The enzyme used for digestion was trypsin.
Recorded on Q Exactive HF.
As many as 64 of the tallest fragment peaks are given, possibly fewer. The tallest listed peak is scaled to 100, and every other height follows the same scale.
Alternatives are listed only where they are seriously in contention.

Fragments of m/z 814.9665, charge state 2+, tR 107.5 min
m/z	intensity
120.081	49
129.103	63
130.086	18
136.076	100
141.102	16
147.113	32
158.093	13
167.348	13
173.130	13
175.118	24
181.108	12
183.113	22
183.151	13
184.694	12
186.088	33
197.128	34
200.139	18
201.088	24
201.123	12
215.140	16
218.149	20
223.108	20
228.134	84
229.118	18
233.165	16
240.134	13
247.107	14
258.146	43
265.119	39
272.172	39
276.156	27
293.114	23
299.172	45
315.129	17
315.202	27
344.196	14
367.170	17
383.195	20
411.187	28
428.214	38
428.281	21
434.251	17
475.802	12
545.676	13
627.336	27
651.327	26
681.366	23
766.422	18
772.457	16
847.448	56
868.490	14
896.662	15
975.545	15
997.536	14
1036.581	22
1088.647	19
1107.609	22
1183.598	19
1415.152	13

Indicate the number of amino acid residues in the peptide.
The peptide is 14 residues long.

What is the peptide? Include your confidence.
LNAEIIKPVFLDEK
Confidence: near certain

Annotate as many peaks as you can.
- imm(F), 120.081
- y(1)-H2O, 129.103
- y(1)-NH3, 130.086
- y(1), 147.113
- a(2), 200.139
- b(2), 228.134
- y(2)-H2O, 258.146
- y(2), 276.156
- b(3), 299.172
- internal-NAE, 315.129
- internal-PVF, 344.196
- b(4)-NH3, 411.187
- b(4), 428.214
- y(7), 847.448
- y(8), 975.545
Likely also present: LLRDELQEGEYGVFLGTAHPAK (3+, m/z 815.09): y(2) 218.149, y(3) 315.202, y(7) 681.366, b(7) 868.490, b(8) 997.536, b(10) 1183.598